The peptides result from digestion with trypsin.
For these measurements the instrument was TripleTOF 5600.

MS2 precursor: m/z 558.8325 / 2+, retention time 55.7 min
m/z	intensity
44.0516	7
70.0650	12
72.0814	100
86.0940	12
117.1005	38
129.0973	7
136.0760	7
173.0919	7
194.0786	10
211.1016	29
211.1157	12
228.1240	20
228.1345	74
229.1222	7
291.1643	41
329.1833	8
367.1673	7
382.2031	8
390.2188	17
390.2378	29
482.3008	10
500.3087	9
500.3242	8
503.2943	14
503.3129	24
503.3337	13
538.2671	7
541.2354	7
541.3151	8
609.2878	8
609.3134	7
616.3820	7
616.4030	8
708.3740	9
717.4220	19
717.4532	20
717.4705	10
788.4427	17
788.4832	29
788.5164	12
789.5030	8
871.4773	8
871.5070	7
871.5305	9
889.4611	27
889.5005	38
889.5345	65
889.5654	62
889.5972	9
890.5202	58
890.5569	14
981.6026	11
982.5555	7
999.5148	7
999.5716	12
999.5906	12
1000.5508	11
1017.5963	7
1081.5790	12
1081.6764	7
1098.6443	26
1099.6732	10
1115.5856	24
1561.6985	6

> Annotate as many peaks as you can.
72.08 (imm(V)), 86.09 (imm(L/I)), 173.09 (int. TA), 228.13 (b2), 291.16 (y3), 329.18 (b3), 382.20 (b4-18), 390.24 (y4), 503.31 (y5), 616.40 (y6), 717.45 (y7), 788.48 (y8), 871.53 (y9-18), 889.53 (y9), 999.59 (y10-18), 1000.55 (y10-17), 1017.60 (y10)

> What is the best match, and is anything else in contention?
{"VQTATILVGSK": "confident"}

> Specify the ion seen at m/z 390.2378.
The ion y4 gives the peak at m/z 390.2378; it corresponds to the last 4 residues (VGSK), charge 1+.

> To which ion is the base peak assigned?
You are looking at imm(V) at m/z 72.0814, which corresponds to the immonium ion of valine.

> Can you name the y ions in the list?
y3, y4, y5, y6, y7, y8, y9 and y10.

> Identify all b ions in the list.
b2 and b3.